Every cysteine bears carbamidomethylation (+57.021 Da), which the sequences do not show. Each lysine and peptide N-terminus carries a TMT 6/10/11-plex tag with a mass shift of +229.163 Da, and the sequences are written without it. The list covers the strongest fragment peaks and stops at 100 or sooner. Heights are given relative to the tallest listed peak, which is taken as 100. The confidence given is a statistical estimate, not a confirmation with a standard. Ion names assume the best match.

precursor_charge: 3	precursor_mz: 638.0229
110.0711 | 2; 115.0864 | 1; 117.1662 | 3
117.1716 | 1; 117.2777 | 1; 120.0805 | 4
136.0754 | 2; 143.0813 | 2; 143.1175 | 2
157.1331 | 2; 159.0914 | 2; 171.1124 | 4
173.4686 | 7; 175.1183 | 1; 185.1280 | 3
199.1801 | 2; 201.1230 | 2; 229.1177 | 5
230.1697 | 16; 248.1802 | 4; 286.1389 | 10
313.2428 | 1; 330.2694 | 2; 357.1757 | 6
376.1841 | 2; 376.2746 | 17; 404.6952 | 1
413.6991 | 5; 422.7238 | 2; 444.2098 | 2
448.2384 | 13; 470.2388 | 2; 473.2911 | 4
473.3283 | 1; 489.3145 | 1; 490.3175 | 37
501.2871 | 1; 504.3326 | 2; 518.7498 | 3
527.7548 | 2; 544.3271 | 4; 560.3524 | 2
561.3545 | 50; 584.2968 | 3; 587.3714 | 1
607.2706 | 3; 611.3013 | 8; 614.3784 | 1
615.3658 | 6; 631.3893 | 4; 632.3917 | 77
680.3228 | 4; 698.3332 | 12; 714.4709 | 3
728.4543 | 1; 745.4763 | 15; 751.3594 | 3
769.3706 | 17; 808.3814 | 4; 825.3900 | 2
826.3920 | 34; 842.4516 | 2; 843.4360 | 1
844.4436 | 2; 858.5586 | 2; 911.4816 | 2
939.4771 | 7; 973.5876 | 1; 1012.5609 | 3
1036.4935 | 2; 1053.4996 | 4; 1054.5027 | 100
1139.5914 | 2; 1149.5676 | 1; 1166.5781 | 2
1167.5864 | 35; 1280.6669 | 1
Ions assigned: {"y1": 376.2746, "y2": 490.3175, "y3": 561.3545, "y4": 632.3917, "y5": 745.4763, "y6": 858.5586, "y7": 973.5876, "b1": 448.2384, "b2": 611.3013, "b3": 698.3332, "b4": 769.3706, "b5": 826.3920, "b6": 939.4771, "b7": 1054.5027, "b8": 1167.5864, "b9": 1280.6669, "y2-NH3": 473.2911, "y3-NH3": 544.3271, "y4-H2O": 614.3784, "y4-NH3": 615.3658, "y5-NH3": 728.4543, "b3-H2O": 680.3228, "b4-H2O": 751.3594, "b5-H2O": 808.3814, "b7-H2O": 1036.4935, "b8-H2O": 1149.5676, "a6": 911.4816, "a8": 1139.5914, "AA-CO internal": 115.0864, "AA internal": 143.0813, "GL-CO internal": 143.1175, "IA-CO internal": 157.1331, "GL internal": 171.1124, "IA internal": 185.1280, "LD-CO internal": 201.1230, "LD internal": 229.1177, "GLD internal": 286.1389, "AGLD internal": 357.1757, "immonium Y": 136.0754, "immonium W": 159.0914, "cleaved tag": 230.1697}
Putative peptide: W(diox)YSAGLDLIAANK
Confidence: probable
Modified residues: dioxidation on W1
Calculated monoisotopic mass: 1911.0508 Da
Mass error: -2.0 ppm
Share of listed intensity explained: 86%
Cleavages seen: 12 of 12
Protein match: UDP-N-acetylglucosamine diphosphorylase (CTHT_0058610, G0SCW5)
Residues: 98-110
Measured neutral mass: 1911.047 Da
Order not shown by the fragments: none

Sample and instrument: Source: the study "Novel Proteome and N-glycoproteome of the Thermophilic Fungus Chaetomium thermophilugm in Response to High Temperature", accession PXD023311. The sample was obtained from Thermochaetoides thermophila. Sample conditions: strain: CGMCC 3.17990; material: mycelium; medium: CCM medium; time: 3 days growth; temperature: 30, 50 and 55 °C mixed in one TMT set; fraction: 15. Digestion of the proteins employed trypsin. Acquisition: HCD on Q Exactive Plus.